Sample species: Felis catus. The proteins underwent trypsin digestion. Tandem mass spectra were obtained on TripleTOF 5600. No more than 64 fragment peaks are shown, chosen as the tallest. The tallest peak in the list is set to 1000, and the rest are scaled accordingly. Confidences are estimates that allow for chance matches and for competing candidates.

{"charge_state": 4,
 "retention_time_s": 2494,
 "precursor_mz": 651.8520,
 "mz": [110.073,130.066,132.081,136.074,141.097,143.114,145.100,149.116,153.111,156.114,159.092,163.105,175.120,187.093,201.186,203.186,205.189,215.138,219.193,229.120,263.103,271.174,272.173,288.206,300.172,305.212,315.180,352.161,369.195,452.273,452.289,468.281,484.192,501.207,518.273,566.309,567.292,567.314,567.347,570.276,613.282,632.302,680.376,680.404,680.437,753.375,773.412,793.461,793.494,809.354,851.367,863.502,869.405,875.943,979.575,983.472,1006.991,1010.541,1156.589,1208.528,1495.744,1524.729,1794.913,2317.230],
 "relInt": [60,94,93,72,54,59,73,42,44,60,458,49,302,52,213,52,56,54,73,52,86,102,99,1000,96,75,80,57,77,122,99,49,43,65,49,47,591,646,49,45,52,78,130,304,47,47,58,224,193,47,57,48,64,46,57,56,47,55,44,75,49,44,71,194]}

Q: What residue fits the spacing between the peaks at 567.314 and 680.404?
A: A difference of 113.090 is observed; it matches leucine or isoleucine (L/I), residue mass 113.084.

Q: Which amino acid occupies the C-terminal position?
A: Arginine (R)

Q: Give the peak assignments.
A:
- y1+ +R, 175.12
- y2+ +L, 288.21
- y5+ +DND, 632.30
- y9+, 1156.59
- b1+ +[iTRAQ8plex]-F, 452.27
- b2+ +D, 567.31
- b3+ +L, 680.40
- b4+ +L, 793.46
- b5+ +W, 979.58
- b16+, 2317.23
- y2-NH3+, 271.17
- y8-NH3+, 983.47
- y9-NH3++, 570.28
- y12-NH3+, 1495.74
- y14-NH3+, 1794.91
- y16-H2O++, 1010.54
- int. DL, 229.12
- int. LW, 300.17
- int. DRDN, 501.21
- immonium W, 159.09

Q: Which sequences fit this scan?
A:
1) [iTRAQ8plex]-FDLLWLIQDRPDRDNDLR (99%)

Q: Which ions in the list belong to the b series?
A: b1, b2, b3, b4, b5 and b16.

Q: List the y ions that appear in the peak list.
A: y1, y2, y5 and y9.

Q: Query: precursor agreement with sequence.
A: Calculated m/z 651.8513 implies an error of +1.0 ppm.